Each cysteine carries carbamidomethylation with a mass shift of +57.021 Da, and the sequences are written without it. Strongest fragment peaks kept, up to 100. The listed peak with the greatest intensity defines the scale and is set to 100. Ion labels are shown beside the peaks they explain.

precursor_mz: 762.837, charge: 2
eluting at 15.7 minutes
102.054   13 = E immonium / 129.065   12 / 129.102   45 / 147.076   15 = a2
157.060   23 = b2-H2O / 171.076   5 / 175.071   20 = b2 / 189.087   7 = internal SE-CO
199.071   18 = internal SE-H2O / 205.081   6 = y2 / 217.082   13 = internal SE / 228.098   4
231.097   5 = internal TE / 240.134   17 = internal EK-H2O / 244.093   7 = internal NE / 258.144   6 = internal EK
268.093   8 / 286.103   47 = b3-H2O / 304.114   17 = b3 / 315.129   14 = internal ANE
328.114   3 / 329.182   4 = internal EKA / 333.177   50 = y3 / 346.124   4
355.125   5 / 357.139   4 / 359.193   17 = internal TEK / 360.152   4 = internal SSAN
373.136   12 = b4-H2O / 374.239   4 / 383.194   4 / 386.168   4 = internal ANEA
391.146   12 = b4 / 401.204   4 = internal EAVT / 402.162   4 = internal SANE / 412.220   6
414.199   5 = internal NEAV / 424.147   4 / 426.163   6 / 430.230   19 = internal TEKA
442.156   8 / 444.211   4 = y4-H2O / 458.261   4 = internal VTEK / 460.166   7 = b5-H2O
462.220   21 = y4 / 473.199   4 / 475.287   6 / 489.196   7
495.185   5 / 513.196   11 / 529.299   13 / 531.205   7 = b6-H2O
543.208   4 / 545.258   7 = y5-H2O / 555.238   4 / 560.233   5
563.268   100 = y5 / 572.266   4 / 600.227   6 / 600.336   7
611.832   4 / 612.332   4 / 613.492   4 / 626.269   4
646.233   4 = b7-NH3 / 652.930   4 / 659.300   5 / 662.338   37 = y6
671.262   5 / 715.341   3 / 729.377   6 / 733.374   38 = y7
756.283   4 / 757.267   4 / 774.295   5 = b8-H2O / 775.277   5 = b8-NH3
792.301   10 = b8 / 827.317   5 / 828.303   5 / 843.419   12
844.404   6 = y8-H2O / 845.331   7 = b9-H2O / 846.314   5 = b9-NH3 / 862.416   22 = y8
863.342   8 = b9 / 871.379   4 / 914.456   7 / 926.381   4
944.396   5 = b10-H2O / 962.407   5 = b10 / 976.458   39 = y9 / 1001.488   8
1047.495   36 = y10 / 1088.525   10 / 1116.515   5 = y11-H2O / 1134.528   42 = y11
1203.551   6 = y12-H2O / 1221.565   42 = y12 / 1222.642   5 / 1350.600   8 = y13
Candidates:
1) SSESSANEAVTEKAD [very high, 99%]
Chemical formula: C59H97N17O30; Cleavages seen: 12 of 14; Organism: Pisum sativum; Precursor neutral mass: 1523.659 Da

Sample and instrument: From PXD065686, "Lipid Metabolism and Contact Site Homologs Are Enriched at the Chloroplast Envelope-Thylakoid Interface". Taxonomy: Lathyrus oleraceus. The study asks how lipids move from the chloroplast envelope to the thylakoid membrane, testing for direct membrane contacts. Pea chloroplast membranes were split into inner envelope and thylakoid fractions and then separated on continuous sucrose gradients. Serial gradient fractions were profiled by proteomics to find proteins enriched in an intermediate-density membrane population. Sample details: material: chloroplast membrane fraction; extract: sucrose gradient membrane fraction, in-gel tryptic digest. Proteins were subjected to digestion with trypsin. Source instrument: Orbitrap Eclipse.